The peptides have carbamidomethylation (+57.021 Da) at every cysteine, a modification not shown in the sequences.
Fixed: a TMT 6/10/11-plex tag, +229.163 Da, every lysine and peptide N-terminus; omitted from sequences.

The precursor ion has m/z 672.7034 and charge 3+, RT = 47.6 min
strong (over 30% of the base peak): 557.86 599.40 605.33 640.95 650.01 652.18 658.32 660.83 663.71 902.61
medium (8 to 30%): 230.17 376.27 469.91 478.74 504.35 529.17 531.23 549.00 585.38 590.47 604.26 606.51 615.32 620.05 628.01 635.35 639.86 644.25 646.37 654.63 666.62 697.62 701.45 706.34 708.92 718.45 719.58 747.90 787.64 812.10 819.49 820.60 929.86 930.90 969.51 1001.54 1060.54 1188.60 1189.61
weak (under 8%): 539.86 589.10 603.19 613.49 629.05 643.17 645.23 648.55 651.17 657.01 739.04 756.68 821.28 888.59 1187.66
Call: DLSLEN(deam)GTHTLTQK
Confidence: 0.99
Modifications: deamidation on N6
Molecular formula: C81[13C]8H148N20[15N]2O30
Calculated mass: 2015.0941 Da
Error: -2.8 ppm
Explained intensity: 55%
Precursor neutral mass: 2015.088 Da
Assignments:
y1 376.27
y6(2+) 478.74
y2 504.35
y7(2+) 529.17
b8(2+) 531.23
y8-H2O(2+) 549.00
y8(2+) 557.86
b9-H2O(2+) 590.47
b9(2+) 599.40
y3 605.33
y3+i 606.51
y9(2+) 615.32
b10-H2O(2+) 640.95
b10(2+) 650.01
b4 658.32
y4-NH3 701.45
b11(2+) 706.34
y4 718.45
y4+i 719.58
b12-H2O(2+) 747.90
b13-H2O(2+) 812.10
y5 819.49
y5+i 820.60
b6 902.61
b8 1060.54

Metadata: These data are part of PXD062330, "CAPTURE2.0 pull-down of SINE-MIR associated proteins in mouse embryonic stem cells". The sample originates from Mus musculus. Experimental condition: strain: embryonic stem cells; material: cells; extract: CAPTURE2.0 biotin pull-down (biotinylated dCas9 with MIR-targeting sgRNAs). Digest: trypsin. Spectra were acquired by CID fragmentation; the instrument was Orbitrap Eclipse. The fragment scans are low resolution (about ±0.5 m/z).